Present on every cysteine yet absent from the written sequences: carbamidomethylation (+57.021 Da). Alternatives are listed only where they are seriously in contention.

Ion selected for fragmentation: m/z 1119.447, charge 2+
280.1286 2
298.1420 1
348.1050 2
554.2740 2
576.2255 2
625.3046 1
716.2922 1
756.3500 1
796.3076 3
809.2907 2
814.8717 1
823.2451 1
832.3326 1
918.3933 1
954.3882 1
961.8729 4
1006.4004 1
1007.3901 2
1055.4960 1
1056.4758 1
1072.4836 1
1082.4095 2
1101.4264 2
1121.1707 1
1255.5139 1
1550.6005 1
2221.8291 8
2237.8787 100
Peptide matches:
- DISMEACCTDGNQMANQHR - 90%
Modified residues: only the fixed ones; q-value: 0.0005; Protein's organism: Mus musculus; Neutral mass: 2236.879 Da; Cleavage: one end was not made by the enzyme
Peak assignments:
280.1286 2 none
298.1420 1 b3-H2O
348.1050 2 none
554.2740 2 y4
576.2255 2 b5
625.3046 1 y5
716.2922 1 y12²⁺
756.3500 1 y6
796.3076 3 y13²⁺
809.2907 2 none
814.8717 1 none
823.2451 1 none
832.3326 1 none
918.3933 1 none
954.3882 1 none
961.8729 4 y16²⁺
1006.4004 1 none
1007.3901 2 none
1055.4960 1 y9
1056.4758 1 none
1072.4836 1 none
1082.4095 2 none
1101.4264 2 none
1121.1707 1 none
1255.5139 1 none
1550.6005 1 none
2221.8291 8 none
2237.8787 100 none

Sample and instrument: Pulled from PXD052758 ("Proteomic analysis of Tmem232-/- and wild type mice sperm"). Derived from Mus musculus. Conditions of this sample: material: sperm from caudal epididymis; time: 8 weeks old; multiplexed genotypes: Tmem232 knockout and wild type. The proteins underwent trypsin digestion. Acquisition was done on timsTOF Pro. The peak lists were processed by MaxQuant, which moves fragments of known charge to their 1+ m/z.